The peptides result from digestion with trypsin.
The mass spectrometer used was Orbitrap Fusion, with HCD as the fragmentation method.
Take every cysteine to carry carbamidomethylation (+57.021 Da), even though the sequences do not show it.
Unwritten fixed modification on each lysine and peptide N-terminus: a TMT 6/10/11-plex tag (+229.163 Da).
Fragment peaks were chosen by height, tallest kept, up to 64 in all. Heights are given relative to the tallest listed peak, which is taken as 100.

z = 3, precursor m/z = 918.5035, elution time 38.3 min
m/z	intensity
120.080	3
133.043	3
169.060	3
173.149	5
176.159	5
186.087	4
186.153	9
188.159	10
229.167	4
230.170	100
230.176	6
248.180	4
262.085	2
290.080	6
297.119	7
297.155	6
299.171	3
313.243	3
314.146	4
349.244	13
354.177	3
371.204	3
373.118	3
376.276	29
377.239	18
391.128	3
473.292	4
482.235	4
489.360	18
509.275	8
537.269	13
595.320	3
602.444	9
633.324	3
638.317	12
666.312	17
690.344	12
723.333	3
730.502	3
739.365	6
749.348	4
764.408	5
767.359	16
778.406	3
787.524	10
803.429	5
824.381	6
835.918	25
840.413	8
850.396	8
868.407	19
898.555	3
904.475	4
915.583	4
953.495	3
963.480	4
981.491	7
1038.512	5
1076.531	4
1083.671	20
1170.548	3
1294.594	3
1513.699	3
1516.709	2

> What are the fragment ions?
| m/z | ion |
|---|---|
| 230.170 | intact tag |
| 376.276 | y1 |
| 835.918 | b10++ |
| 1083.671 | y8 |
| 868.407 | b5 |
| 489.360 | y2 |
| 377.239 | b1 |
| 666.312 | b3 |
| 767.359 | b4 |
| 537.269 | b2 |
| 349.244 | a1 |
| 638.317 | a3 |
| 690.344 | int GCKD |
| 787.524 | y5 |
| 602.444 | y3 |
| 509.275 | a2 |
| 850.396 | b5-H2O |
| 840.413 | a5 |
| 981.491 | b6 |
| 739.365 | a4 |
| 290.080 | int CE |
| 297.155 | int PAQ |
| 1038.512 | b7 |
| 749.348 | b4-H2O |
| 1076.531 | b15++ |
| 314.146 | int QGQ |
| 915.583 | y6 |
| 186.087 | int QG |
| 482.235 | int PAQGQ |
| 473.292 | int KD |
| 963.480 | b6-H2O |
| 595.320 | int PAQGQL |
| 898.555 | y6-NH3 |
| 730.502 | y4 |
| 633.324 | int CKD |
| 953.495 | a6 |
| 120.080 | Imm-F |
| 373.118 | int CET-H2O |
| 391.128 | int CET |
| 299.171 | int GQL |
| 778.406 | b9++ |
| 354.177 | int PAQG |
| 133.043 | Imm-C(cam) |
| 262.085 | int CE-CO |

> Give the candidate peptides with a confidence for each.
FCETTIGCKDPAQGQLLK, very high, 99%

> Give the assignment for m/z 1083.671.
m/z: 1083.671 | Ion: y8 | Description: the last 8 residues (PAQGQLLK), charge 1+